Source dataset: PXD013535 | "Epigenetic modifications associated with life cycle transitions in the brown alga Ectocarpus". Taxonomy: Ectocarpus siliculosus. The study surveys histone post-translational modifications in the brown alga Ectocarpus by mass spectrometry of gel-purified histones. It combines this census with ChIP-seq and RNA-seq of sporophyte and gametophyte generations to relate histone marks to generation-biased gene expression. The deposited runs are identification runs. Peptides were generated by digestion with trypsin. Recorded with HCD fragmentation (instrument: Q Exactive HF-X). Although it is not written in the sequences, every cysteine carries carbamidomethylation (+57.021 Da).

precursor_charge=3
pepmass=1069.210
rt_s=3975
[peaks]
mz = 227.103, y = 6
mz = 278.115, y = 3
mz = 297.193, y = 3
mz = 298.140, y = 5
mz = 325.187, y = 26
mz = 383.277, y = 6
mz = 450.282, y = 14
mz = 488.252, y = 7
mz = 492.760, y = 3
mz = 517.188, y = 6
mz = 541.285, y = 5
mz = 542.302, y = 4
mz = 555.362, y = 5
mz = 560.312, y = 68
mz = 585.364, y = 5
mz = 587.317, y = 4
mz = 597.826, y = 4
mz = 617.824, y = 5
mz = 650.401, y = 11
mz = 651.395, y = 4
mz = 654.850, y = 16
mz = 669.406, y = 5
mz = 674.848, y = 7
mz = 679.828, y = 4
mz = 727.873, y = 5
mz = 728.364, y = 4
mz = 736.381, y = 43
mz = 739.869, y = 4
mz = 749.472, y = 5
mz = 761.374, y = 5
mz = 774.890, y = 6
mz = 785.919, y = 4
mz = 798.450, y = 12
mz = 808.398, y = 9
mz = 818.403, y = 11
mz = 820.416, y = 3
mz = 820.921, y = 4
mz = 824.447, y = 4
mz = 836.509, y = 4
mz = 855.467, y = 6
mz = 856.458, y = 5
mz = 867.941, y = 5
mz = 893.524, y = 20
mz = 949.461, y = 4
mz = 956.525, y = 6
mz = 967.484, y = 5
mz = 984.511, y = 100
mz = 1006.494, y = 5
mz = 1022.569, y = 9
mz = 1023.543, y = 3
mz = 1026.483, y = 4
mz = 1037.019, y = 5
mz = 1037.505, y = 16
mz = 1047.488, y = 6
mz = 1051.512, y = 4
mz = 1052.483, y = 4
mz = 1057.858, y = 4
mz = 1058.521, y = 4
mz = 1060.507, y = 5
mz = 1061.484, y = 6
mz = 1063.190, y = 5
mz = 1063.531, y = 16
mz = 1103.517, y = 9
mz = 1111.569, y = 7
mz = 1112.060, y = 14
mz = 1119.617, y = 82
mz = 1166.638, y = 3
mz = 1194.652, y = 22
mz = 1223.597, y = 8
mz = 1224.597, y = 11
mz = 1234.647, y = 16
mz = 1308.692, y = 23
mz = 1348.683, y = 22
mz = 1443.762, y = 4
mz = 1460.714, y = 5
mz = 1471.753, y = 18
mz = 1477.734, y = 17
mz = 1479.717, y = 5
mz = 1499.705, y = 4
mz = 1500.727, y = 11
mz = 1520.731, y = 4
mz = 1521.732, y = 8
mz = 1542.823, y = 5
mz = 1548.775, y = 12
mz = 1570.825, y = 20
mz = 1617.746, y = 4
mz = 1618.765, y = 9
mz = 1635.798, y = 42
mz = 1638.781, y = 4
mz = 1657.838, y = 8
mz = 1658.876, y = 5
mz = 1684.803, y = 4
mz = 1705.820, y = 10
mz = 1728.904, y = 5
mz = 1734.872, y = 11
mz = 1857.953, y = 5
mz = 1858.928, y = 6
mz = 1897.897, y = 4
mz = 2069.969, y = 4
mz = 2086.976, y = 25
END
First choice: RILTANEGEPLNYVSAENDPEGSVSIFKR
Confidence: near certain
Lower-ranked matches: -
Monoisotopic mass: 3204.6051 Da; Intensity explained: 75%; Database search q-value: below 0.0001; Protein: Alkaline phosphatase (Esi_0016_0048, D7FLI4); Location: 128-156; Protein's organism: Ectocarpus siliculosus; Observed mass: 3204.608 Da
Peak annotations: internal EP = 227.10 | internal NY = 278.12 | internal PLN = 325.19 | b3 = 383.28 | y3 = 450.28 | internal PLNY = 488.25 | b9++ = 492.76 | b10++ = 541.29 | b5 = 555.36 | y10++ = 560.31 | internal PLNYV = 587.32 | b11++ = 597.83 | y11++ = 617.82 | y5 = 650.40 | b6-H2O = 651.40 | b12++ = 654.85 | b6 = 669.41 | y12++ = 674.85 | b13-NH3++ = 727.87 | b13++ = 736.38 | y6 = 749.47 | y14++ = 774.89 | b14++ = 785.92 | b7 = 798.45 | y15++ = 818.40 | b15-H2O++ = 820.42 | b15-NH3++ = 820.92 | y7 = 836.51 | b8 = 855.47 | y16++ = 867.94 | y8 = 893.52 | y17++ = 949.46 | b9-NH3 = 967.48 | b9 = 984.51 | y18++ = 1006.49 | y9 = 1022.57 | parent-NH3+++ = 1063.53 | y20++ = 1111.57 | y10 = 1119.62 | b11 = 1194.65 | y11 = 1234.65 | b12 = 1308.69 | y12 = 1348.68 | a13 = 1443.76 | y13-NH3 = 1460.71 | b13 = 1471.75 | y13 = 1477.73 | a14 = 1542.82 | y14 = 1548.78 | b14 = 1570.83 | y15-NH3 = 1618.77 | y15 = 1635.80 | b15 = 1657.84 | b16 = 1728.90 | y16 = 1734.87 | b17 = 1857.95 | b19-NH3 = 2069.97